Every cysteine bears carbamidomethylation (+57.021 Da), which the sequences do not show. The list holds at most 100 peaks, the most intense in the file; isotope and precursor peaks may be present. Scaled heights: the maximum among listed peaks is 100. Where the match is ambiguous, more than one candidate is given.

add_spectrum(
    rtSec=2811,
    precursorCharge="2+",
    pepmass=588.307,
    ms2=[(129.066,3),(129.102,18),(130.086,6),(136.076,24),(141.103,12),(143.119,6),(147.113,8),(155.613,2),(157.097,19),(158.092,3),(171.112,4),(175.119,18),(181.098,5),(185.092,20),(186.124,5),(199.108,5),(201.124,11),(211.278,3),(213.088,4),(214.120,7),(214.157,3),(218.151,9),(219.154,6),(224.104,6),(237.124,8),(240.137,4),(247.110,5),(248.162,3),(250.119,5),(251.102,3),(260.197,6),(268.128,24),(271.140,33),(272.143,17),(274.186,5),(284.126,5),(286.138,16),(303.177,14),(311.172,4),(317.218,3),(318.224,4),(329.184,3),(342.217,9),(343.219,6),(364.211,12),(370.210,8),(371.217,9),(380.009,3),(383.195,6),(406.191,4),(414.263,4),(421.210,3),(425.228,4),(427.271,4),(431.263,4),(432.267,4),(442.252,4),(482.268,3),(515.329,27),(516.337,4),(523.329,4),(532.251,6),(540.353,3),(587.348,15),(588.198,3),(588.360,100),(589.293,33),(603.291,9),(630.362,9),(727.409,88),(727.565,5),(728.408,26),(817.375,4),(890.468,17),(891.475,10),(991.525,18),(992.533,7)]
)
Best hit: SPTYPDAVVAR
ID confidence: 99%
Elemental formula: C52H82N14O17 | Matched intensity: 45% | Backbone bonds with an ion: 6 of 10 | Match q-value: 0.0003 | Protein: Peptidase M16-like protein (Probable peptidase signal peptide protein) (Rmet_0283, Q1LRQ7) | Position in protein: 153-163 | Organism: Cupriavidus metallidurans
Fragment ions:
ion	m/z
y7	727.409
y5	515.329
y7 isotope	728.408
imm(Y)	136.076
b3-H2O	268.128
b2	185.092
a2	157.097
y1	175.119
y9	991.525
y8	890.468
b3	286.138
y7++	364.211
y8 isotope	891.475
y6	630.362
y9 isotope	992.533
internal-PDAV	383.195
internal-AV-CO	143.119
internal-PDA	284.126
internal-PT-H2O	181.098
internal-PT	199.108
y5 isotope	516.337
internal-AV	171.112
y4-NH3	427.271
internal-PD	213.088
y1-NH3	158.092

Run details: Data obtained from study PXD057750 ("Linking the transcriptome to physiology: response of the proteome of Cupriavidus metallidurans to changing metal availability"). This one is from Cupriavidus metallidurans CH34. Experimental condition: medium: Tris-buffered mineral salt medium with sodium gluconate. Digestion enzyme: trypsin. Recorded with HCD fragmentation (instrument: Orbitrap Exploris 480).